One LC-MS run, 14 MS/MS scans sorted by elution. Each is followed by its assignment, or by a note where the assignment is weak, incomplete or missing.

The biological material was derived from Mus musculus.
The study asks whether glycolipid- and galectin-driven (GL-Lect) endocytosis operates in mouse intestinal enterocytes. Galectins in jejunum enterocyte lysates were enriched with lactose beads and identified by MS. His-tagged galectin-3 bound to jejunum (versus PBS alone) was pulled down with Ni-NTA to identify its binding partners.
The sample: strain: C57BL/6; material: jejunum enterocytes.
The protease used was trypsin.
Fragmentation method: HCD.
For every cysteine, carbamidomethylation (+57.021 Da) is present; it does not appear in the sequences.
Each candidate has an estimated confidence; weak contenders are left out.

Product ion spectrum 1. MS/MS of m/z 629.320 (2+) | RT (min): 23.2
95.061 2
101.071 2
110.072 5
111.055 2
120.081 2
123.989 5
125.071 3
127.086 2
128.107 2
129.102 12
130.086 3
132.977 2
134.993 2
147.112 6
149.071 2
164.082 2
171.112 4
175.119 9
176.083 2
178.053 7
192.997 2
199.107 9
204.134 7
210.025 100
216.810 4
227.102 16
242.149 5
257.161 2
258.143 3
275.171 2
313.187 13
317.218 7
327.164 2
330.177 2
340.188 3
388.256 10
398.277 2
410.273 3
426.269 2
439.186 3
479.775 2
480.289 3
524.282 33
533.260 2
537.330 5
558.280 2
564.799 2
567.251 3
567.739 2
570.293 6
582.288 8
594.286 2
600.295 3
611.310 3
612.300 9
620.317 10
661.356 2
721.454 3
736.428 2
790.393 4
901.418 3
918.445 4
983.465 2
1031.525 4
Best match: [+26.0157]-EALQEKEEQK
Estimated confidence: likely, 80%
Interpreted peaks: 227.10 (b2); 129.10 (y1-18); 620.32 (p-18^2); 199.11 (a2); 147.11 (y1); 790.39 (y6); 918.45 (y7); 1031.53 (y8); 130.09 (y1-17); 258.14 (y2-17); 901.42 (y7-17); 340.19 (b3); 101.07 (immonium Q); 275.17 (y2); 983.47 (b8); 257.16 (y2-18); 533.26 (y4); 661.36 (y5)

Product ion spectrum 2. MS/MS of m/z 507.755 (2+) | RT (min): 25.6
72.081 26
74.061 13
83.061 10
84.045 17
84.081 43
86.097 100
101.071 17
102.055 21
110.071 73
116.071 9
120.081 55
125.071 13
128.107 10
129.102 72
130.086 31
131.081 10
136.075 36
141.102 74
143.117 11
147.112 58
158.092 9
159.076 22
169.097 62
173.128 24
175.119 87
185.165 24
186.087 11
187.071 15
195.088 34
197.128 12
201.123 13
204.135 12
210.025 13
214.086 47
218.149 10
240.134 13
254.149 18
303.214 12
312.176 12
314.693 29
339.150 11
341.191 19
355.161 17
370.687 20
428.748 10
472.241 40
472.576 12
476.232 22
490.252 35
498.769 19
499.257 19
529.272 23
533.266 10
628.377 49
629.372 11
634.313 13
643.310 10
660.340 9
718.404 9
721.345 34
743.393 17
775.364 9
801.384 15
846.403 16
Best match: [+26.0157]-AAADFATHGK
Estimated confidence: likely, 70%
Interpreted peaks: 141.10 (a2); 110.07 (immonium H); 129.10 (y1-18); 169.10 (b2); 147.11 (y1); 120.08 (immonium F); 84.08 (immonium K-17); 130.09 (y1-17); 341.19 (y3); 355.16 (b4); 846.40 (y8); 74.06 (immonium T); 240.13 (b3); 204.14 (y2); 643.31 (y6-17); 660.34 (y6); 775.36 (y7)

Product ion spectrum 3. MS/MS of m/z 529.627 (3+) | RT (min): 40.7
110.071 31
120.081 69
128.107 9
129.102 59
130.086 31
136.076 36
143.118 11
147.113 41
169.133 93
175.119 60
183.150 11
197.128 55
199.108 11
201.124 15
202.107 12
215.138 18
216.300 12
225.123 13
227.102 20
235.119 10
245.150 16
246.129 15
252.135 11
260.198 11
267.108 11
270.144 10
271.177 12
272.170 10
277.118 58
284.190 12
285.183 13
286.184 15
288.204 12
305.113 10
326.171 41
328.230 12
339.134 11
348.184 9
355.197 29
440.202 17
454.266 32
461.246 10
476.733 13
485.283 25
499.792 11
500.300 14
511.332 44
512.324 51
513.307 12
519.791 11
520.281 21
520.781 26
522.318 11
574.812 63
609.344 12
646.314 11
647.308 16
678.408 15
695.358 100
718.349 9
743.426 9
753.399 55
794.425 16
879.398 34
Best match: [+26.0157]-AVEIPEKVPHSQAR
Estimated confidence: probable, 85%
Interpreted peaks: 695.36 (y6); 169.13 (a2); 574.81 (y10^2); 175.12 (y1); 197.13 (b2); 326.17 (b3); 454.27 (int. PEKV); 110.07 (immonium H); 355.20 (int. PEK); 794.43 (y7); 461.25 (y4); 348.18 (y6^2)

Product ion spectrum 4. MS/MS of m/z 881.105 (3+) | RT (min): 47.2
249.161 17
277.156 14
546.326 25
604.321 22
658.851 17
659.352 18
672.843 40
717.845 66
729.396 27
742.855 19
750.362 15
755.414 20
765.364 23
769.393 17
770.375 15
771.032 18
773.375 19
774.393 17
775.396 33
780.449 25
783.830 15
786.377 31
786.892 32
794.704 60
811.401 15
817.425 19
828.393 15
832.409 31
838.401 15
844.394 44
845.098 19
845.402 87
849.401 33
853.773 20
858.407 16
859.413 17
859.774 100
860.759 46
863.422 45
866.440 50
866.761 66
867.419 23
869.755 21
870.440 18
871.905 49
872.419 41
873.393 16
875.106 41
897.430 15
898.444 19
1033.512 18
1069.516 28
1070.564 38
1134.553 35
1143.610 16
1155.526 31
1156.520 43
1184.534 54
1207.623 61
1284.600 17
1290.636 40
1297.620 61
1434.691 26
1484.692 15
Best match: no confident match

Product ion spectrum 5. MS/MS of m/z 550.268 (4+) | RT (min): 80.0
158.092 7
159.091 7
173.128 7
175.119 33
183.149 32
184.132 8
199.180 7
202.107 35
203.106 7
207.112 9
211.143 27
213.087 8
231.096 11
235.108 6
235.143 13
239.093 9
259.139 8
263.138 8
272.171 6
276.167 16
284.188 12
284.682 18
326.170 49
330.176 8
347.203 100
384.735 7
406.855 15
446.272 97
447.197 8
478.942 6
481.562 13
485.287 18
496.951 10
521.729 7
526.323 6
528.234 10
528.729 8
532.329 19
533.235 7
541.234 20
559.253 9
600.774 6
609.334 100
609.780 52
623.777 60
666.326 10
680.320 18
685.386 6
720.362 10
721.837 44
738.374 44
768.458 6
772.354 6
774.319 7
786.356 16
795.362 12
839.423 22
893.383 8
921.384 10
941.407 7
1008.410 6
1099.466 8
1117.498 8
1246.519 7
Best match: [+26.0157]-IADPEHDHTGFLTEYVATR
Estimated confidence: probable, 85%
Interpreted peaks: 609.33 (y5); 347.20 (y3); 446.27 (y4); 623.78 (b11^2); 326.17 (b3); 738.37 (y6); 721.84 (b13-18^2); 175.12 (y1); 183.15 (a2); 211.14 (b2); 839.42 (y7); 541.23 (b10-18^2); 680.32 (b12^2); 276.17 (y2); 235.14 (int. YV-28); 795.36 (b14^2); 231.10 (int. TE); 720.36 (y6-18); 213.09 (int. DP); 1099.47 (b10); 259.14 (y2-17); 330.18 (y3-17); 263.14 (int. YV); 941.41 (b8); 521.73 (b9^2); 158.09 (y1-17)

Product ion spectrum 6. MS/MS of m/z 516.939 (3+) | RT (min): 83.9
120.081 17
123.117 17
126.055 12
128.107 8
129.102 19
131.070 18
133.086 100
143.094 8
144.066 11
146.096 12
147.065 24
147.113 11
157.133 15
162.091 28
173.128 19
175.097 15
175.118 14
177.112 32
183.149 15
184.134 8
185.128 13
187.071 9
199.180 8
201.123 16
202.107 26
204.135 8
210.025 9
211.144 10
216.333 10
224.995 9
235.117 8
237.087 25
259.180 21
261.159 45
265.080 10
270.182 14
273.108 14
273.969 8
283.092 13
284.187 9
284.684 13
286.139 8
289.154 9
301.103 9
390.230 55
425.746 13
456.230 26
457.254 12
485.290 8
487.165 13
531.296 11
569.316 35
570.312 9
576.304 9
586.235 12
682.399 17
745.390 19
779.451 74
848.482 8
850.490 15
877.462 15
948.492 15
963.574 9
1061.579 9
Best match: [+42.0106]-EEEGVLAPLLSHGR
Estimated confidence: probable, 90%
Interpreted peaks: 779.45 (y7); 390.23 (y7^2); 569.32 (y5); 456.23 (y4); 682.40 (y6); 850.49 (y8); 270.18 (int. GVL); 175.12 (y1); 273.11 (a2); 425.75 (y8^2); 283.09 (b2-18); 487.17 (b4); 586.24 (b5); 144.07 (a1); 963.57 (y9); 301.10 (b2); 286.14 (int. EGV)

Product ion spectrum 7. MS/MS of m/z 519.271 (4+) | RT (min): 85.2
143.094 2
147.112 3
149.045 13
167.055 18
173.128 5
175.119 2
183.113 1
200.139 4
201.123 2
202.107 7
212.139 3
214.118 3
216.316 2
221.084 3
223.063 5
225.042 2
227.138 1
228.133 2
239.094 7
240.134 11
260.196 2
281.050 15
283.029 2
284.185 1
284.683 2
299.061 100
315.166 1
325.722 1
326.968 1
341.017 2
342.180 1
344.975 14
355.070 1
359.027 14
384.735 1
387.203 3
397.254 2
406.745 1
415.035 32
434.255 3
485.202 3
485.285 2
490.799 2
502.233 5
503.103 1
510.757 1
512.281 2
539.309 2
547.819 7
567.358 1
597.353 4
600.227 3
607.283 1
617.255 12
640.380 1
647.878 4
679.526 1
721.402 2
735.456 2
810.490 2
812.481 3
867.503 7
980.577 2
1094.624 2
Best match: [+26.0157]-VNFDDYTVNLGGLKDHIK
Estimated confidence: probable, 85%
Interpreted peaks: 617.26 (b5); 240.13 (b2); 867.50 (y8); 547.82 (y10^2); 502.23 (b4); 597.35 (y11^2); 647.88 (y12^2); 147.11 (y1); 212.14 (a2); 600.23 (b5-17); 387.20 (b3); 485.20 (b4-17); 434.26 (y8^2); 490.80 (y9^2); 539.31 (y10-17^2); 980.58 (y9); 735.46 (y6-18); 397.25 (y3); 810.49 (y7); 228.13 (int. LGG); 512.28 (y4); 260.20 (y2); 1094.62 (y10); 640.38 (y5); 315.17 (int. TVN)

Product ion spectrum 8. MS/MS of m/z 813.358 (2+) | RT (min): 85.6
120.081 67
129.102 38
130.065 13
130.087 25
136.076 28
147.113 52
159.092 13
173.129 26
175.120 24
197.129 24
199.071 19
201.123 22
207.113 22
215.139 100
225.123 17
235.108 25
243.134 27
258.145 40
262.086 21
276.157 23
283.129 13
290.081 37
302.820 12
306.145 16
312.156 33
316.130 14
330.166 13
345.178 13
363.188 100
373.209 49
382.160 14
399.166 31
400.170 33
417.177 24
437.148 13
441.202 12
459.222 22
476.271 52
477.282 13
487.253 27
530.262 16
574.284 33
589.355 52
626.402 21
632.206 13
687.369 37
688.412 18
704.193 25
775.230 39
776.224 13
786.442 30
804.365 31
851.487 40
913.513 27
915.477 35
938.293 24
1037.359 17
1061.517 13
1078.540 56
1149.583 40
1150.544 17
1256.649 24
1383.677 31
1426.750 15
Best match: CEFQDAYVLLSEK and an aluminium ion in place of three protons (+23.958 Da), position not fixed by the fragments
Estimated confidence: probable, 90%
Interpreted peaks: 363.19 (y3); 120.08 (immonium F); 476.27 (y4); 589.36 (y5); 147.11 (y1); 851.49 (y7); 258.15 (y2-18); 775.23 (b6); 129.10 (y1-18); 290.08 (b2); 312.16 (int. LSE-18); 136.08 (immonium Y); 130.09 (y1-17); 704.19 (b5); 938.29 (b7); 276.16 (y2); 262.09 (a2); 1037.36 (b8); 1061.52 (y9); 437.15 (b3); 330.17 (int. LSE); 345.18 (y3-18)

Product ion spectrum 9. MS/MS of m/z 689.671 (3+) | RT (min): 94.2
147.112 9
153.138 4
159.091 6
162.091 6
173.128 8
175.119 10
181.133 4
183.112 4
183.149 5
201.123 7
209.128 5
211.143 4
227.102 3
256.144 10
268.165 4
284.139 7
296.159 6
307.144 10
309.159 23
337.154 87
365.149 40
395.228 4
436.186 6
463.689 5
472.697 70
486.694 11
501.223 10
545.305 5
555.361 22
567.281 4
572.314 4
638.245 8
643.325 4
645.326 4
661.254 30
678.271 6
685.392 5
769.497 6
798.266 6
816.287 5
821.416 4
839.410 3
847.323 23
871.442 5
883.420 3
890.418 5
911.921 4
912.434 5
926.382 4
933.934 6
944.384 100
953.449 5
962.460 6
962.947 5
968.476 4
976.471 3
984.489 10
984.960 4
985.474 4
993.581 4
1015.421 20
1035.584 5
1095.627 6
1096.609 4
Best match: VTTTESVTDYYTLPIGIR with a potassium ion in place of a proton (+37.956 Da) (unlocalised)
Estimated confidence: possible, 40%
Interpreted peaks: 555.36 (y5); 175.12 (y1); 984.49 (y17^2); 173.13 (a2); 201.12 (b2); 769.50 (y7); 1095.63 (y9); 933.93 (y16^2); 183.11 (b2-18); 883.42 (y15^2)

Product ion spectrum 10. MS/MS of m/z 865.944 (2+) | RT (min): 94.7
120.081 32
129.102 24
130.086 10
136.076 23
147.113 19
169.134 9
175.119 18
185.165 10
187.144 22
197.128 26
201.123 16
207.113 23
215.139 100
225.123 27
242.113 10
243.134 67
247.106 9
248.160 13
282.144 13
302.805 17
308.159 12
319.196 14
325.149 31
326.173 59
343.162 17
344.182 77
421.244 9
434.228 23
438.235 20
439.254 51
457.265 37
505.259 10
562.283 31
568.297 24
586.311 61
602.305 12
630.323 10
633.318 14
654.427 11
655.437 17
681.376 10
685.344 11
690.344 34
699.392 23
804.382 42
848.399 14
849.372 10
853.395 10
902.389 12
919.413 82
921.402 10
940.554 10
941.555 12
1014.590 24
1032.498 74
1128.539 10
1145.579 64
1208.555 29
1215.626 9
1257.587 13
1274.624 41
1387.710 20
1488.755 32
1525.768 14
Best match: [+42.0106]-TVTLELLDNGAGADATK
Estimated confidence: probable, 85%
Interpreted peaks: 215.14 (a2); 919.41 (y10); 344.18 (b3); 1032.50 (y11); 243.13 (b2); 1145.58 (y12); 586.31 (b5); 326.17 (b3-18); 439.25 (b4-18); 804.38 (y9); 1274.62 (y13); 457.27 (b4); 690.34 (y8); 1488.76 (y15); 562.28 (y6); 225.12 (b2-18); 568.30 (b5-18); 129.10 (y1-18); 699.39 (b6); 434.23 (y4); 1387.71 (y14); 147.11 (y1); 343.16 (int. LDN); 201.12 (int. VT); 633.32 (y7); 319.20 (y3); 1257.59 (y13-17); 248.16 (y2); 902.39 (y10-17); 685.34 (y14-18^2); 505.26 (y5); 130.09 (y1-17); 681.38 (b6-18); 1128.54 (y12-17)

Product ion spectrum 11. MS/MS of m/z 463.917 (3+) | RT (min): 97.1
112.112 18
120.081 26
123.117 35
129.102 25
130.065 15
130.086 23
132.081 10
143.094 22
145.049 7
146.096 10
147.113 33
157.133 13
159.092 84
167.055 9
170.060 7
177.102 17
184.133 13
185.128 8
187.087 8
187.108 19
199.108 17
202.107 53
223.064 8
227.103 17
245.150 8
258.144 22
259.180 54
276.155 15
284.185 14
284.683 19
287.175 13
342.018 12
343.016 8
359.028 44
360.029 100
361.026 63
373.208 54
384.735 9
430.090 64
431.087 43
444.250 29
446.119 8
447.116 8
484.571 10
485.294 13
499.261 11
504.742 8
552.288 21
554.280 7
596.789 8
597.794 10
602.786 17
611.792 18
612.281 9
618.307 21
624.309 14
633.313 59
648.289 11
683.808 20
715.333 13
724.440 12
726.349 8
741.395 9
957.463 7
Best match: [+26.0157]-FLTDLRNDIEK
Estimated confidence: likely, 80%
Interpreted peaks: 259.18 (a2); 147.11 (y1); 444.25 (y7^2); 120.08 (immonium F); 129.10 (y1-18); 130.09 (y1-17); 258.14 (y2-18); 618.31 (y5); 552.29 (y9^2); 276.16 (y2); 287.18 (b2); 146.10 (a1)

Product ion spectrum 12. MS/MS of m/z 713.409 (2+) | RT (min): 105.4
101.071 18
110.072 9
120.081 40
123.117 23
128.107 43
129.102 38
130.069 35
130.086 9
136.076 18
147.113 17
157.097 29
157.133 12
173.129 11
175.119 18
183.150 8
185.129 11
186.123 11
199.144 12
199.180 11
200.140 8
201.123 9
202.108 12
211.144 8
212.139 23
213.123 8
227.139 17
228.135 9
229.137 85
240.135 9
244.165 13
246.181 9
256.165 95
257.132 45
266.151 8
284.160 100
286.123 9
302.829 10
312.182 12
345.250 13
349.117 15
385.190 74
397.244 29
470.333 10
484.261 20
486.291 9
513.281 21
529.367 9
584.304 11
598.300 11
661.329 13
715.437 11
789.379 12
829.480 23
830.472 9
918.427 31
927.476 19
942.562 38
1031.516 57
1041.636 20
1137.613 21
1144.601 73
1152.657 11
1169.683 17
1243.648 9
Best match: [+26.0157]-VMQVLNADAIVVK
Estimated confidence: likely, 80%
Interpreted peaks: 229.14 (a2); 385.19 (b3); 257.13 (b2); 129.10 (y1-18); 942.56 (y9); 829.48 (y8); 1041.64 (y10); 484.26 (b4); 101.07 (immonium Q); 147.11 (y1); 1169.68 (y11); 345.25 (y3); 715.44 (y7); 1152.66 (y11-17); 246.18 (y2); 130.09 (y1-17); 529.37 (y5)

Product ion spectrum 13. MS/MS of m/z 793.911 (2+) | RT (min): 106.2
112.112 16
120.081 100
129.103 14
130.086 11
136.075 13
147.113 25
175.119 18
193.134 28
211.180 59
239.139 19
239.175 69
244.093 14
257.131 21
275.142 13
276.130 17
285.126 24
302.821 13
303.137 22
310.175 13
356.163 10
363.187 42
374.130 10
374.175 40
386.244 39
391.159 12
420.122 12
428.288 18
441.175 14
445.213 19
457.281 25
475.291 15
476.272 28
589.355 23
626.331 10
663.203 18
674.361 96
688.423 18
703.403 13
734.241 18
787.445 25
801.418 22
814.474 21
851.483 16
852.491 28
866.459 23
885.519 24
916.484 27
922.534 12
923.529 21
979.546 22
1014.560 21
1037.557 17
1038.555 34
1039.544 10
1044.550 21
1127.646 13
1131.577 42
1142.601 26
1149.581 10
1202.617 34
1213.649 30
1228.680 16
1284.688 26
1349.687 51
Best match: [+42.0106]-M[+15.9949]LAAYLYEVSQLK
Estimated confidence: possible, 55%
Interpreted peaks: 374.18 (b3); 1213.65 (y10); 1142.60 (y9); 1284.69 (y11); 147.11 (y1); 457.28 (y4-18); 285.13 (b2-18); 866.46 (y7); 979.55 (y8); 303.14 (b2); 445.21 (b4); 239.14 (b2-64); 475.29 (y4); 129.10 (y1-18); 703.40 (y6); 136.08 (immonium Y); 275.14 (a2); 310.18 (b3-64); 130.09 (y1-17); 356.16 (b3-18)

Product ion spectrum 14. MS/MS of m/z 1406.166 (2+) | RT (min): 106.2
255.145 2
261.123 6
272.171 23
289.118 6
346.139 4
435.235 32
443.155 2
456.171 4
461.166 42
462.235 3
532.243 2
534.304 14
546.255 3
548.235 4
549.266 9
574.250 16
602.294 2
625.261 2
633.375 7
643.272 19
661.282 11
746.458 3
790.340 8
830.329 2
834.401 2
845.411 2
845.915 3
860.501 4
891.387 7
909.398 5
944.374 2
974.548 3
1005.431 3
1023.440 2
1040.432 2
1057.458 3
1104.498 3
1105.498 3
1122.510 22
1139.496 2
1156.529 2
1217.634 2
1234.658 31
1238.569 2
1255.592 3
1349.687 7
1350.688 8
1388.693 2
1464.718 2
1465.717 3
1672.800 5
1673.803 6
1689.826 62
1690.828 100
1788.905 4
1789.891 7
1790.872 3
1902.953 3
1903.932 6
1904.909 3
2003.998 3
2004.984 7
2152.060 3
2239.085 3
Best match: [+26.0157]-DFGDLSFTNVPQDDPYNNLVVYPR
Estimated confidence: probable, 90%
Interpreted peaks: 1690.83 (y14 isotope); 1689.83 (y14); 461.17 (b4); 435.24 (y3); 1234.66 (y10); 272.17 (y2); 1122.51 (b10); 643.27 (b6-18); 574.25 (b5); 534.30 (y4); 661.28 (b6); 790.34 (b7-18); 1350.69 (y11 isotope); 633.38 (y5); 1349.69 (y11); 891.39 (b8-18); 261.12 (a2); 1673.80 (y14-17 isotope); 289.12 (b2); 1672.80 (y14-17); 909.40 (b8); 456.17 (int. PQDD); 346.14 (b3); 860.50 (y7); 1788.91 (y15); 1105.50 (b10-18 isotope); 1104.50 (b10-18); 1902.95 (y16); 1465.72 (y12 isotope); 845.92 (y14^2 isotope); 546.26 (a5); 1005.43 (b9-18); 746.46 (y6); 2004.00 (y17); 974.55 (y8); 462.24 (int. FTNV); 1023.44 (b9); 1464.72 (y12); 845.41 (y14^2); 255.15 (y2-17); 1217.63 (y10-17); 443.16 (b4-18); 602.29 (int. PYNNL)